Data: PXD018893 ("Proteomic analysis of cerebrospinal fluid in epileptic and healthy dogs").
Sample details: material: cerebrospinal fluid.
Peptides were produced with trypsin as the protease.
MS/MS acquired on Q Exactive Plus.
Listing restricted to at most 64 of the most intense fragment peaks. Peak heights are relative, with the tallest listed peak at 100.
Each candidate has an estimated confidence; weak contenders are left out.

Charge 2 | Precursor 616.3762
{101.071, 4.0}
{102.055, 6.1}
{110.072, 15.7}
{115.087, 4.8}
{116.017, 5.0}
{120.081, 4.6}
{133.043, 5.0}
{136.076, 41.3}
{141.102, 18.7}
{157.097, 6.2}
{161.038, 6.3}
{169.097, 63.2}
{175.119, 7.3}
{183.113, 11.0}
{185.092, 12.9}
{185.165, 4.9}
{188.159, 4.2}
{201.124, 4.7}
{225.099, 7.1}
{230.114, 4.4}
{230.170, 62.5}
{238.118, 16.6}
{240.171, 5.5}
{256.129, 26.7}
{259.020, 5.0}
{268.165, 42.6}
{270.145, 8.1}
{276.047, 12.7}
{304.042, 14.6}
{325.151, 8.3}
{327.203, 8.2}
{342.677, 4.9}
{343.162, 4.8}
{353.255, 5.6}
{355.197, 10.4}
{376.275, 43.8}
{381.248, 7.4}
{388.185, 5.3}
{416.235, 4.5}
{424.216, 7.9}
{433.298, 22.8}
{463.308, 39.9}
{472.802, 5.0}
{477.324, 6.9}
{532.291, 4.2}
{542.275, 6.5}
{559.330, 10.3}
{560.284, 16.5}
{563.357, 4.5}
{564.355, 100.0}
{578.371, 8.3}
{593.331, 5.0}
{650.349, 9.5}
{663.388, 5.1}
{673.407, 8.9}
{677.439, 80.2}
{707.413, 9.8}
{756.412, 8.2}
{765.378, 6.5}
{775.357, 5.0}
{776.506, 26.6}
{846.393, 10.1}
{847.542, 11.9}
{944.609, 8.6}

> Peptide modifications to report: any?
Yes, namely a TMT 6/10/11-plex tag on K10.

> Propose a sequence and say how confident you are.
1. LSSPAVITSK(+229.16)	0.99

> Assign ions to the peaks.
183.113: b2-H2O
201.124: b2
230.170: whole tag
238.118: internal-SPA-H2O
256.129: internal-SPA
268.165: internal-PAV
270.145: b3-H2O
343.162: internal-SSPA
355.197: internal-SPAV
376.275: y1
381.248: internal-PAVI
463.308: y2
472.802: y7++
564.355: y3
677.439: y4
776.506: y5
847.542: y6

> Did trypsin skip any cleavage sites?
Zero missed sites.

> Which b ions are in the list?
b2.